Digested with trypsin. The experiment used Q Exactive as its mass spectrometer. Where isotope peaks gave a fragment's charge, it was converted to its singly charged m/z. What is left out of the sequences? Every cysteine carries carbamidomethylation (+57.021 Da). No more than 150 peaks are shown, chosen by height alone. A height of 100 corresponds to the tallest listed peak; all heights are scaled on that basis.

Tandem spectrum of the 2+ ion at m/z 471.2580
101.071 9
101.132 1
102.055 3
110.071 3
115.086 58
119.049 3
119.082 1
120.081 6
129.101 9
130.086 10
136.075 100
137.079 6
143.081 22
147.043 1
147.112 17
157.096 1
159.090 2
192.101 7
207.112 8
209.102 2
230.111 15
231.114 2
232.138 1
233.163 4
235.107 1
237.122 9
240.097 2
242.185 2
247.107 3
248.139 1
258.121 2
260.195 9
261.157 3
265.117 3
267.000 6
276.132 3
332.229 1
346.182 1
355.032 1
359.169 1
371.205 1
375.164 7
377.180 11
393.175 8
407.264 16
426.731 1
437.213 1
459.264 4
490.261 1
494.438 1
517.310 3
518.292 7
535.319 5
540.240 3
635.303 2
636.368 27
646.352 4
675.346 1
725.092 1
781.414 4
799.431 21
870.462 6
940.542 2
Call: AAYTQFLK
ID confidence: near certain, 99%
Mods: none | Neutral mass: 940.501 Da | Residues whose order the peaks leave open: none
Explained peaks:
m/z 101.071: Q immonium
m/z 115.086: a2
m/z 120.081: F immonium
m/z 129.101: y1-H2O
m/z 130.086: y1-NH3
m/z 136.075: Y immonium
m/z 137.079: Y immonium isotope
m/z 143.081: b2
m/z 147.112: y1
m/z 207.112: internal AY-CO
m/z 230.111: internal TQ
m/z 231.114: internal TQ isotope
m/z 233.163: internal FL-CO
m/z 235.107: internal AY
m/z 237.122: internal YT-CO
m/z 242.185: y2-H2O
m/z 247.107: internal YT-H2O
m/z 248.139: internal QF-CO
m/z 260.195: y2
m/z 261.157: internal FL
m/z 265.117: internal YT
m/z 276.132: internal QF
m/z 359.169: internal TQF-H2O
m/z 375.164: internal YTQ-H2O
m/z 377.180: internal TQF
m/z 393.175: internal YTQ
m/z 407.264: y3
m/z 426.731: y7-H2O^2+
m/z 490.261: internal TQFL
m/z 517.310: y4-H2O
m/z 518.292: y4-NH3
m/z 535.319: y4
m/z 540.240: internal YTQF
m/z 636.368: y5
m/z 781.414: y6-H2O
m/z 799.431: y6
m/z 870.462: y7